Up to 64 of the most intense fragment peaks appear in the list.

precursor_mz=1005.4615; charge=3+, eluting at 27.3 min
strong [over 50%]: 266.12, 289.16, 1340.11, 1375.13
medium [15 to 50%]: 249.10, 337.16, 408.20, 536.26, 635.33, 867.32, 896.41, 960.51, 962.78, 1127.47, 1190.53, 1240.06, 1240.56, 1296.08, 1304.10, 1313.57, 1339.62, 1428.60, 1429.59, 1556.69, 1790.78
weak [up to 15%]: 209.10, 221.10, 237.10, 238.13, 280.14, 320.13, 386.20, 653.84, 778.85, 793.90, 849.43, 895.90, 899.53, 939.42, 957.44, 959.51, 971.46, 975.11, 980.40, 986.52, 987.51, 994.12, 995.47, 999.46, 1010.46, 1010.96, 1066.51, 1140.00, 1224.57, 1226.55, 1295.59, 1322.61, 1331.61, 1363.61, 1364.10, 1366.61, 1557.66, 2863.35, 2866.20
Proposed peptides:
1. (+57.02)-AHAAQVTC(+57.02)VAASPHKDSVFLSC(+57.02)SEDNR | about even
2. AH(+57.02)AAQVTC(+57.02)VAASPHKDSVFLSC(+57.02)SEDNR | less likely
What each peak is, assuming the first: 289.16 y2, 867.32 y7, 980.40 y8, 1127.47 y9, 1226.55 y10, 1313.57 y11, 1428.60 y12, 1556.69 y13, 778.85 y13 2+, 895.90 y15 2+, 939.42 y16 2+, 1010.46 y18 2+, 1140.00 y20 2+, 1190.53 y21 2+, 1240.06 y22 2+, 1304.10 y23 2+, 1339.62 y24 2+, 1375.13 y25 2+, 962.78 y26 3+, 266.12 b2, 337.16 b3, 408.20 b4, 536.26 b5, 635.33 b6, 896.41 b8, 995.47 b9, 1066.51 b10, 1224.57 b12, 793.90 b15 2+, 1363.61 b25 2+, 1366.61 y25-NH3 2+, 238.13 a2, 999.46 p-H2O 3+, 209.10 int(HA), 280.14 int(HAA), 1010.96 y18 2+ isotope, 1240.56 y22 2+ isotope, 1340.11 y24 2+ isotope

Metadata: Derived from Homo sapiens. The study asks how CAD (trifunctional carbamoyl-phosphate synthase, aspartate transcarbamoylase, dihydroorotase) promotes cancer cell proliferation. FLAG-tagged CAD was affinity-purified from stably expressing HepG2 cells, and co-purifying proteins were identified by tandem mass spectrometry. Proteolysis was carried out with trypsin. Acquisition: HCD on Q Exactive.